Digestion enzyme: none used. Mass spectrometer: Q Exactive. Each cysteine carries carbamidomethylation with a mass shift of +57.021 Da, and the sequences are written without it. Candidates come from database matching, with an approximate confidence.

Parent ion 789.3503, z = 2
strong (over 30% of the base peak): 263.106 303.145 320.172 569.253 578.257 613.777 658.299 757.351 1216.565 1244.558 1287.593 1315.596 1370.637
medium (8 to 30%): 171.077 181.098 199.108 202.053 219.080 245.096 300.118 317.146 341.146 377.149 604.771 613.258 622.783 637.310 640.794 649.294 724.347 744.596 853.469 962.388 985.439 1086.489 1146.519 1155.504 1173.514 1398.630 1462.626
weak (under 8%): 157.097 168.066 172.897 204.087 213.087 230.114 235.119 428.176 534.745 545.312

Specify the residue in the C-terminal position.
Proline, P.

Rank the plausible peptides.
YRPGYSSSSTSAAM[+15.9949]P
Estimated probability: 0.99

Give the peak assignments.
1315.60 = b13, 757.35 = p-CH4SO 2+, 1287.59 = a13, 613.78 = b12-H2O 2+, 303.15 = b2-NH3, 1244.56 = b12, 320.17 = b2, 1216.57 = a12, 578.26 = b11-H2O 2+, 658.30 = b13 2+, 263.11 = y2, 1086.49 = b10, 245.10 = y2-H2O, 219.08 = int. AM[+15.9949], 1398.63 = b14-CH4SO, 1173.51 = b11, 1462.63 = b14, 1155.50 = b11-H2O, 199.11 = y2-CH4SO, 377.15 = int. SAAM[+15.9949], 622.78 = b12 2+, 637.31 = b5, 649.29 = b13-H2O 2+, 724.35 = b6, 985.44 = b9, 534.75 = b10-H2O 2+, 230.11 = int. SAA

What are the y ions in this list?
y2.

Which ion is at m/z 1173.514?
Identity of m/z 1173.514: b11 - the first 11 residues (YRPGYSSSSTS), charge 1+.